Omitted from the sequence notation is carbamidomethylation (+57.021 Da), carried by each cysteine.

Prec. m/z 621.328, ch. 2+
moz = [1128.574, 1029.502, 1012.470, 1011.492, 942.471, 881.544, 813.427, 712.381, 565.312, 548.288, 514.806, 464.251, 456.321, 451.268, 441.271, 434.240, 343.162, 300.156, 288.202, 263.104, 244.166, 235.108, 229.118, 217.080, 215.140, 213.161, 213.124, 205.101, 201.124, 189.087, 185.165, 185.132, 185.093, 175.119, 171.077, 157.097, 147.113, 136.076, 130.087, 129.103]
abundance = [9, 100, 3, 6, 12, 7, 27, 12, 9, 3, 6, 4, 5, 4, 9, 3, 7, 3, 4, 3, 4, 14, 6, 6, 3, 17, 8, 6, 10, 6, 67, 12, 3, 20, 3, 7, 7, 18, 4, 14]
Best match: LVSETFNYLR 0.99
Chemical formula: C57H88N14O17; Monoisotopic mass: 1240.6452 Da; Share of listed intensity explained: 67%; Backbone bonds with an ion: 9 of 9; Precursor neutral mass: 1240.641 Da
Peak labels: y1+ 175.12, y2+ 288.20, y3+ 451.27, y4+ 565.31, y5+ 712.38, y6+ 813.43, y7+ 942.47, y8+ 1029.50, y9+ 1128.57, b2+ 213.16, y3-NH3+ 434.24, y4-NH3+ 548.29, y8-H2O+ 1011.49, y8-NH3+ 1012.47, a2+ 185.17, imm Y 136.08

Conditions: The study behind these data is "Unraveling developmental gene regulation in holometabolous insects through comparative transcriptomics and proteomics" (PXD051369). The origin of the sample is Bombyx mori. The sample: material: whole animal; time: pupa, day 3 post-pupation; stage: pupa. Enzyme used for proteolysis: trypsin. These are HCD spectra acquired on Orbitrap Exploris 480.